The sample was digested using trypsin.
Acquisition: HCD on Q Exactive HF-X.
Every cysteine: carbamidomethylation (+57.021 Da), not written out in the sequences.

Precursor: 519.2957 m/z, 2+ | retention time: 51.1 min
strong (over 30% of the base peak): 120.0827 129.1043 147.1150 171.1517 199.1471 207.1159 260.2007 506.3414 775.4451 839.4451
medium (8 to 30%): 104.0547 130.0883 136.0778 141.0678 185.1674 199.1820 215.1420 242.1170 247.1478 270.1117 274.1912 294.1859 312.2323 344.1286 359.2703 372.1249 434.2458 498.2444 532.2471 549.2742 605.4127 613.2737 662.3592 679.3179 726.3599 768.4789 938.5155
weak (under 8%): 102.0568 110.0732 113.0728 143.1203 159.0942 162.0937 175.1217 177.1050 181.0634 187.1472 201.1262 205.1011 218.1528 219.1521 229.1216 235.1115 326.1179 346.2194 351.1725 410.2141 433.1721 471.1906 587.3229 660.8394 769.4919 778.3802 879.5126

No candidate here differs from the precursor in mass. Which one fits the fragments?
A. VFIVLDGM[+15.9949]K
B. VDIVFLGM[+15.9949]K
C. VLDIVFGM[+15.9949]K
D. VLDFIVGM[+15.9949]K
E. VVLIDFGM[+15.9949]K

Choice E, VVLIDFGM[+15.9949]K. Matching b and y ions: 4 for A, 3 for B, 4 for C, 3 for D and 9 for E.

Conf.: 99%
Fragment matches: 104.0547: M immonium | 120.0827: F immonium | 129.1043: y1-18 | 130.0883: y1-17 | 147.1150: y1 | 171.1517: a2 | 177.1050: FG-28 internal | 199.1471: b2 | 201.1262: ID-28 internal | 205.1011: FG internal | 229.1216: ID internal | 312.2323: b3 | 351.1725: y3 | 434.2458: y4-64 | 498.2444: y4 | 549.2742: y5-64 | 613.2737: y5 | 662.3592: y6-64 | 726.3599: y6 | 775.4451: y7-64 | 839.4451: y7 | 938.5155: y8